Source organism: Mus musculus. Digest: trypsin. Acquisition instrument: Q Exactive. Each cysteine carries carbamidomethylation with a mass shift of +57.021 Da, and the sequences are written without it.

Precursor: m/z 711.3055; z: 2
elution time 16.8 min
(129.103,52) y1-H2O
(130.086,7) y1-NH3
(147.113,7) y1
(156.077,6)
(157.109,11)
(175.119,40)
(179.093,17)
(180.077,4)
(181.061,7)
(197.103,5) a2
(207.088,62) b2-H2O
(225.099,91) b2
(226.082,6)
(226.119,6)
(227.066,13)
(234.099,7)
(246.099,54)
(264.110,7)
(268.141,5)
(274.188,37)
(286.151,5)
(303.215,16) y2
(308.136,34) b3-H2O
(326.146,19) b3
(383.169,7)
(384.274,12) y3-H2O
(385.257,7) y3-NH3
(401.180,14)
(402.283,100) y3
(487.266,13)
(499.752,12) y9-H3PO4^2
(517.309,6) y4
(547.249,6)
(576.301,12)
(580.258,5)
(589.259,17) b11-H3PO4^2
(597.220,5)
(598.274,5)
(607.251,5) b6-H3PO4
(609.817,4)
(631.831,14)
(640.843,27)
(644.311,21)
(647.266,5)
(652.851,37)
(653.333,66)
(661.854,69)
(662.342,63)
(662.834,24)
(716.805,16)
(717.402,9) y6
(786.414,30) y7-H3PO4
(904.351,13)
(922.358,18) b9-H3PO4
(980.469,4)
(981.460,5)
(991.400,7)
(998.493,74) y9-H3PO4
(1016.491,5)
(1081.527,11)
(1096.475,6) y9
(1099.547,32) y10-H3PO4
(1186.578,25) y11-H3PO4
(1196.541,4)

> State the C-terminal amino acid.
It is lysine (K).

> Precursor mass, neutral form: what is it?
The calculation (m/z − 1.00728) × 2 returns 1420.596 Da.

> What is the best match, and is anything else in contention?
HSTPDS[+79.9663]AEDVRK
Conf.: 0.99

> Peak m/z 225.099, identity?
That's b2 at m/z 225.099, in other words the first 2 residues (HS), charge 1+.